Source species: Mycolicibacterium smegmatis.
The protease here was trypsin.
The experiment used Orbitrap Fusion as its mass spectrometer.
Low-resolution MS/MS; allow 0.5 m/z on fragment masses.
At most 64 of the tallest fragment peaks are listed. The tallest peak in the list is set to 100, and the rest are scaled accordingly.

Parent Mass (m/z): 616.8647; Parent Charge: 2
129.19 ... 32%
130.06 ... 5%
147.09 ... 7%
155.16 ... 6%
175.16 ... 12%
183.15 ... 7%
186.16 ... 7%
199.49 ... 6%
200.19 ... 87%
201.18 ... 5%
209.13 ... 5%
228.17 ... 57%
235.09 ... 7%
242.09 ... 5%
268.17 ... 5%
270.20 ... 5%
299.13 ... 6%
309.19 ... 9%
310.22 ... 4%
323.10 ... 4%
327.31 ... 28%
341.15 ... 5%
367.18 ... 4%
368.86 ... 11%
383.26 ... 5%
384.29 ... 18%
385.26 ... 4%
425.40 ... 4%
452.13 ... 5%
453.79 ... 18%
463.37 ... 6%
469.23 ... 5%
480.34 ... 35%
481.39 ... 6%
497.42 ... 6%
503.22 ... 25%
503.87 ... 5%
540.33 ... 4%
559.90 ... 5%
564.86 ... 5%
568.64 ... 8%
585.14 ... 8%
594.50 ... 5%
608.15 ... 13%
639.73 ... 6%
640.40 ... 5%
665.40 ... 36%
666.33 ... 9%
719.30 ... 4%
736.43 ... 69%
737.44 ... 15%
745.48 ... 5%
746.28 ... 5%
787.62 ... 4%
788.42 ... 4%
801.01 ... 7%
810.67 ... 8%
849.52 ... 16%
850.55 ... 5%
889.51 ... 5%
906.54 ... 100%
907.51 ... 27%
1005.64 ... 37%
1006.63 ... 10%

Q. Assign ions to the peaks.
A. 175.16 is y1; 383.26 is y3; 480.34 is y4; 665.40 is y6; 736.43 is y7; 368.86 is y7 2+; 849.52 is y8; 425.40 is y8 2+; 906.54 is y9; 453.79 is y9 2+; 1005.64 is y10; 503.22 is y10 2+; 559.90 is y11 2+; 228.17 is b2; 327.31 is b3; 384.29 is b4; 497.42 is b5; 850.55 is b9; 463.37 is y4-NH3; 889.51 is y9-NH3; 309.19 is b3-H2O; 367.18 is b4-NH3; 200.19 is a2; 608.15 is precursor-H2O 2+; 385.26 is b4 isotope; 481.39 is y4 isotope; 666.33 is y6 isotope; 737.44 is y7 isotope; 907.51 is y9 isotope; 1006.63 is y10 isotope

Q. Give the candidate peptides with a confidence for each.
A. NLVGIAGKPHAR (0.99)

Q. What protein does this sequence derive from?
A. Uroporphyrin-III C-methyltransferase/uroporphyrinogen-III synthase (MSMEI_0929, I7G4G9), residues 572 to 583 (shared; other genes: 1).

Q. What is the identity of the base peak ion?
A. What appears at m/z 906.54 is y9, namely the last 9 residues (GIAGKPHAR), charge 1+.